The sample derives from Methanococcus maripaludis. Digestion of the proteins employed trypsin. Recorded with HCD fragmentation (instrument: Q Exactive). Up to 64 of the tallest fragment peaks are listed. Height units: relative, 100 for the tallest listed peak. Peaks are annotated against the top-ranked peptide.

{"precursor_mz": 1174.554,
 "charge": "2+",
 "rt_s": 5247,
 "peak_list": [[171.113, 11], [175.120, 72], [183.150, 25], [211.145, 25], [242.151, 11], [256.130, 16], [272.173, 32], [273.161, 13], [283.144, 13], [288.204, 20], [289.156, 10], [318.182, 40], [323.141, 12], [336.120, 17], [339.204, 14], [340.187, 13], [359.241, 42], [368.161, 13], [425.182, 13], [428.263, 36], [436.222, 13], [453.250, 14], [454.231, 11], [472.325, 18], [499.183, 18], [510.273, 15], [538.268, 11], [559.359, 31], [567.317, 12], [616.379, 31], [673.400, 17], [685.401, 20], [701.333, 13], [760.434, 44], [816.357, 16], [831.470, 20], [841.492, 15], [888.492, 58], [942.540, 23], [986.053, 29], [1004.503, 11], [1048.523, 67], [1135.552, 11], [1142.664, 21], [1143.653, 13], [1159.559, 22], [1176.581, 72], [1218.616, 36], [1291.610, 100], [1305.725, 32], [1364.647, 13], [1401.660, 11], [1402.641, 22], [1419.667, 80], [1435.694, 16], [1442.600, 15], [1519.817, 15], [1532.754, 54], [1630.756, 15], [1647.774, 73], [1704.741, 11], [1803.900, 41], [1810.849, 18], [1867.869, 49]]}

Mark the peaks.
y1 +R	175.120
y2 +I	288.204
y3 +A	359.241
y4 +L	472.325
y5 +S	559.359
y6 +N	673.400
y7 +S	760.434
y8 +A	831.470
y9 +G	888.492
y10 +C(+57.02)	1048.523
y11 +Q	1176.581
y12 +D	1291.610
y13 +Q	1419.667
y14 +L	1532.754
y15 +D	1647.774
y16 +Y	1810.849
y17 +G	1867.869
b2 +LG	171.113
b3 +F	318.182
b5 +YG	538.268
b6 +Y	701.333
b7 +D	816.357
y11-NH3	1159.559
y13-H2O	1401.660
y13-NH3	1402.641
y15-NH3	1630.756
b12-H2O	1442.600
a5	510.273
internal-LQ	242.151
internal-GYD	336.120
internal-GFY	368.161
internal-GFYG	425.182
internal-YGYD	499.183

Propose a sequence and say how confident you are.
- LGFYGYDLQDQC(+57.02)GASNSLAIR (prob. 0.99)

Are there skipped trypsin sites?
There are none.

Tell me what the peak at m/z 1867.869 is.
m/z 1867.869 is due to y17, that is, the last 17 residues (GYDLQDQCGASNSLAIR), charge 1+.